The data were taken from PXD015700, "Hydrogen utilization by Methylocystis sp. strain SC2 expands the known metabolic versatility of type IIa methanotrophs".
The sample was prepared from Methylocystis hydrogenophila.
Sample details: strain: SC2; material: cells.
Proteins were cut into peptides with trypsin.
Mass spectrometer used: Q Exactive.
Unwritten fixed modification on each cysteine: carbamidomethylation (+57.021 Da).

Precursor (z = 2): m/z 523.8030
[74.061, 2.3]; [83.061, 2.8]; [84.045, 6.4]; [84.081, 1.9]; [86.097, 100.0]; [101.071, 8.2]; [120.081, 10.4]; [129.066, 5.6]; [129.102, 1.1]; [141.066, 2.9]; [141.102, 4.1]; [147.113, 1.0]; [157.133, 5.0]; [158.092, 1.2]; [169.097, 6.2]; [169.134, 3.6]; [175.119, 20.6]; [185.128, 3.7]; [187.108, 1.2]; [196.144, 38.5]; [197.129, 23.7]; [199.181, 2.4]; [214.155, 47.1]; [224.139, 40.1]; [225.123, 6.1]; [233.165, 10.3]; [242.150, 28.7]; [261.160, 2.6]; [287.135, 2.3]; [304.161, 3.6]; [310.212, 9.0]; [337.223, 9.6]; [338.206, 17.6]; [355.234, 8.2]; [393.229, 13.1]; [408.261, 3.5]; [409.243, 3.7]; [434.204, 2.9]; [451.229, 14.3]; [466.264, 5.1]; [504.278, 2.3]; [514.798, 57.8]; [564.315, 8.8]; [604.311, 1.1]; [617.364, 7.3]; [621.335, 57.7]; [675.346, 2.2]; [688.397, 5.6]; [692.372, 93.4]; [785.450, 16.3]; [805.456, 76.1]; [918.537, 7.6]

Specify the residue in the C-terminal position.
R = arginine.

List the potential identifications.
1. QLIAGLFER, very strong

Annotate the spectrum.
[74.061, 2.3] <none>; [83.061, 2.8] <none>; [84.045, 6.4] <imm(E-H2O)>; [84.081, 1.9] <none>; [86.097, 100.0] <imm(L/I)>; [101.071, 8.2] <a1>; [120.081, 10.4] <imm(F)>; [129.066, 5.6] <int(AG)>; [129.102, 1.1] <none>; [141.066, 2.9] <none>; [141.102, 4.1] <none>; [147.113, 1.0] <none>; [157.133, 5.0] <int(IA-CO)>; [158.092, 1.2] <y1-NH3>; [169.097, 6.2] <none>; [169.134, 3.6] <none>; [175.119, 20.6] <y1>; [185.128, 3.7] <int(IA)>; [187.108, 1.2] <none>; [196.144, 38.5] <none>; [197.129, 23.7] <none>; [199.181, 2.4] <none>; [214.155, 47.1] <a2>; [224.139, 40.1] <b2-H2O>; [225.123, 6.1] <b2-NH3>; [233.165, 10.3] <none>; [242.150, 28.7] <b2>; [261.160, 2.6] <none>; [287.135, 2.3] <y2-NH3>; [304.161, 3.6] <y2>; [310.212, 9.0] <none>; [337.223, 9.6] <b3-H2O>; [338.206, 17.6] <b3-NH3>; [355.234, 8.2] <b3>; [393.229, 13.1] <none>; [408.261, 3.5] <b4-H2O>; [409.243, 3.7] <b4-NH3>; [434.204, 2.9] <y3-NH3>; [451.229, 14.3] <y3>; [466.264, 5.1] <b5-NH3>; [504.278, 2.3] <none>; [514.798, 57.8] <prec-H2O++>; [564.315, 8.8] <y4>; [604.311, 1.1] <y5-NH3>; [617.364, 7.3] <none>; [621.335, 57.7] <y5>; [675.346, 2.2] <y6-NH3>; [688.397, 5.6] <none>; [692.372, 93.4] <y6>; [785.450, 16.3] <none>; [805.456, 76.1] <y7>; [918.537, 7.6] <y8>
Another precursor seems to contribute: IFPALDITR (2+, m/z 523.31): b2 261.160, y4 504.278, y5 617.364, y6 688.397, y7 785.450